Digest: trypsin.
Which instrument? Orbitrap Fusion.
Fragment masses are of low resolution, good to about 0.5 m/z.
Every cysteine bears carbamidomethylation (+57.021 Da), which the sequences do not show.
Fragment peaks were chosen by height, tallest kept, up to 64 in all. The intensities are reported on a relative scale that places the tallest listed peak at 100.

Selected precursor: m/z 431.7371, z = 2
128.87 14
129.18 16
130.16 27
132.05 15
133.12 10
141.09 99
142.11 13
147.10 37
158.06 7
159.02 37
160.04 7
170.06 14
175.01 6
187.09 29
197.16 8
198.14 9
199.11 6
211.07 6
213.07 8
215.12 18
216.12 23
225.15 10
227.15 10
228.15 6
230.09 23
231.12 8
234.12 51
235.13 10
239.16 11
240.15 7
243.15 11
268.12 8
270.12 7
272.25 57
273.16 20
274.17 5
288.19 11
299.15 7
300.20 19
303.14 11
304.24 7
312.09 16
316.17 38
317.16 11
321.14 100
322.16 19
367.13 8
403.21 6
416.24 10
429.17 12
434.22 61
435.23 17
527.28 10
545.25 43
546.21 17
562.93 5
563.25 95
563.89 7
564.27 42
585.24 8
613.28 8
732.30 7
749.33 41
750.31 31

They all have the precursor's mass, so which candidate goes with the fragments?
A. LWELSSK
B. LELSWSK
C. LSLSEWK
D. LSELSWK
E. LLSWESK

Best fit: A

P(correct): 0.99
Identified fragments: 147.10 is y1 | 159.02 is Imm-W | 216.12 is y2-18 | 234.12 is y2 | 272.25 is a2 | 300.20 is b2 | 303.14 is y3-18 | 321.14 is y3 | 416.24 is y4-18 | 429.17 is b3 | 434.22 is y4 | 435.23 is y4 isotope | 563.25 is y5 | 732.30 is y6-17 | 749.33 is y6